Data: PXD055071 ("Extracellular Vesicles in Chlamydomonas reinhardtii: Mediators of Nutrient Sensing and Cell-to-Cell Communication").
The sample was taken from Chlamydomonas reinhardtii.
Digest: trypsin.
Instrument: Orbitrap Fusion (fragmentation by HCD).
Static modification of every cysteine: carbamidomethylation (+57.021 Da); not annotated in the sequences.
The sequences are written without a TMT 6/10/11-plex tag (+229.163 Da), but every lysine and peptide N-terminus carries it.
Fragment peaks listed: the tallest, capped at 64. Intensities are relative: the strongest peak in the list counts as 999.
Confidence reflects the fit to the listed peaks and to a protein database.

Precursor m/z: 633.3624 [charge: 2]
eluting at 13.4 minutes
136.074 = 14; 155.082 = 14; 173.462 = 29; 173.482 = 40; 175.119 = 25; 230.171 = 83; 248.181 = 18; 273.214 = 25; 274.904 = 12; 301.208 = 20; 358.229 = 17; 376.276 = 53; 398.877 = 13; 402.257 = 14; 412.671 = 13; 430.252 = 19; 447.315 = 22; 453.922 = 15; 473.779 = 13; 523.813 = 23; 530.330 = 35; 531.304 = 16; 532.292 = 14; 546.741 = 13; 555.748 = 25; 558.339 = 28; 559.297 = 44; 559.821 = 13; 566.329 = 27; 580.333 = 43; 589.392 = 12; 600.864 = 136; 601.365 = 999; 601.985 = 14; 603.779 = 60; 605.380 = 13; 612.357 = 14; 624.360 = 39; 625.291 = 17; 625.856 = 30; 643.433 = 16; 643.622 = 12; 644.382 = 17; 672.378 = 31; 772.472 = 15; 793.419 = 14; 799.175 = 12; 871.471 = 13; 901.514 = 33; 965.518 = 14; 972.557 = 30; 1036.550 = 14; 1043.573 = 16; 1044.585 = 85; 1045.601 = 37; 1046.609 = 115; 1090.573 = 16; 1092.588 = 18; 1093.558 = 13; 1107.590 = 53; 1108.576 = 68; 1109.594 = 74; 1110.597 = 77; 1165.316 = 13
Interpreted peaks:
mz,ion
376.276,y1
447.315,y2
965.518,y6
301.208,b1
430.252,b2
559.297,b3
672.378,b4
643.433,y4-CH4SO
273.214,a1
402.257,a2
531.304,a3
644.382,a4
601.365,p-CH4SO²⁺
624.360,p-H2O²⁺
230.171,cleaved tag
Sequence: AEELM[Oxidation]AK
ID confidence: 0.90
Formula: C49[13C]8H98N10[15N]2O17S
Monoisotopic mass: 1264.7103 Da
Error: -0.0 ppm
Share of listed intensity explained: 49%
Bond coverage: 6 of 6
Measured neutral mass: 1264.710 Da
Residues whose order the peaks leave open: none